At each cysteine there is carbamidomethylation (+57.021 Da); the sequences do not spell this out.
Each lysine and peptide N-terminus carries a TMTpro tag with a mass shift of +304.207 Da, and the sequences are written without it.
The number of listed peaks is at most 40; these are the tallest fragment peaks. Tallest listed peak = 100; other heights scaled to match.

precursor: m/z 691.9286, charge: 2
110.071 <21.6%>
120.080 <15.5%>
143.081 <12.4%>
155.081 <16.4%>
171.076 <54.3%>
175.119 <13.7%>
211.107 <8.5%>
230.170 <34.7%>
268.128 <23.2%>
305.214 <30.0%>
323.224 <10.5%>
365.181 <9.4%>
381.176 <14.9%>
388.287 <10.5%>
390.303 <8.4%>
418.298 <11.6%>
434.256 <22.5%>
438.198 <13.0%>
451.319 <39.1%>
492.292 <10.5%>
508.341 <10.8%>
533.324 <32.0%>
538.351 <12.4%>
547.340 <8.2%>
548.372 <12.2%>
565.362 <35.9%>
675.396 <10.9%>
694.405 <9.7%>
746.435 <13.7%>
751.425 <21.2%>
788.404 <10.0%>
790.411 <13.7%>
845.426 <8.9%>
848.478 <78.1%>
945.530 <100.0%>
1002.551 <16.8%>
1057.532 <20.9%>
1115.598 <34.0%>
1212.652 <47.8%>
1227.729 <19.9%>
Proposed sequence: LDVNVSK (prob. 90%)
Mods: only the fixed ones
Formula: C49[13C]14H109N11[15N]4O18
Precursor mass error: +0.0 ppm
Share of listed intensity explained: 16%
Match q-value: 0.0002
Protein: DNA primase small subunit (Prim1, P20664)
Observed mass: 1381.843 Da
Residues the ladder does not order: V3-N4
Fragment annotation: 305.21 cleaved tag; 390.30 a1; 418.30 b1; 451.32 y1; 533.32 b2; 538.35 y2; 746.44 b4

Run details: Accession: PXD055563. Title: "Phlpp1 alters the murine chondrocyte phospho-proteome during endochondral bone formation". Sample origin: Mus musculus. Sample conditions: material: chondrocytes; extract: total protein (unenriched); fraction: 10. Digestion protease: trypsin. Mass spectrometer used: Orbitrap Fusion Lumos.